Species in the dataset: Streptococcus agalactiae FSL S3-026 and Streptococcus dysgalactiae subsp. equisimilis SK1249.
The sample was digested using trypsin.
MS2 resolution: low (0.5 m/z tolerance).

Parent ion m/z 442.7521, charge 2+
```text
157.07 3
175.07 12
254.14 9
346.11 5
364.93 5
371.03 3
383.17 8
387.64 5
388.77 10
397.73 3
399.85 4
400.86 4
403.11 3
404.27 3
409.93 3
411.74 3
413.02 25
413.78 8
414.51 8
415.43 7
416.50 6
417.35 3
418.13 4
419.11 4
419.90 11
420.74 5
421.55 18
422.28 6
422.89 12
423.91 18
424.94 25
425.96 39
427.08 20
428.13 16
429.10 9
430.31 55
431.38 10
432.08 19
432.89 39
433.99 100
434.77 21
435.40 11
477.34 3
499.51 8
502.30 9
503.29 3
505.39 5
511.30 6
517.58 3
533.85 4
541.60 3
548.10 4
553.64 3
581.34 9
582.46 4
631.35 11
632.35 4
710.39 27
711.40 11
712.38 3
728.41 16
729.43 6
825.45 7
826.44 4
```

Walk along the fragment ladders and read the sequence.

The precursor at m/z 442.7521, charge 2+, has a neutral mass of 883.490 Da.

y series, read from the C-terminus, starting from water plus a proton (19.018):
y1 175.07: +156.05 = R
y3 403.11: +228.04 = a gap consistent with D + L/I, or E + V, or M + P, or N + N
y4 502.30: +99.19 = V
y5 631.35: +129.05 = E
y6 728.41: +97.06 = P
From the end of the y ladder to the whole peptide (MH+): 156.09 = R

For the b series, read from the N-terminus and start from a proton (1.007):
b2 254.14: +253.13 = a gap consistent with P + R
b3 383.17: +129.03 = E
b5 581.34: +198.17 = a gap consistent with P + T, or V + V
b6 710.39: +129.05 = E
Between the last b ion and the whole peptide (MH+ - H2O): 156.10 = R

Given the precursor mass, the b ion at 581.34 and the y ion at 403.11 break bonds that are 98.95 apart: V

Spectrum assigned to RPEVVER (calc. 883.488 Da).

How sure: 0.99
Explained peaks: 175.07 = y1; 403.11 = y3; 502.30 = y4; 631.35 = y5; 728.41 = y6; 254.14 = b2; 383.17 = b3; 581.34 = b5; 710.39 = b6; 157.07 = y1-H2O; 433.99 = parent-H2O++; 503.29 = y4 isotope; 582.46 = b5 isotope; 632.35 = y5 isotope; 729.43 = y6 isotope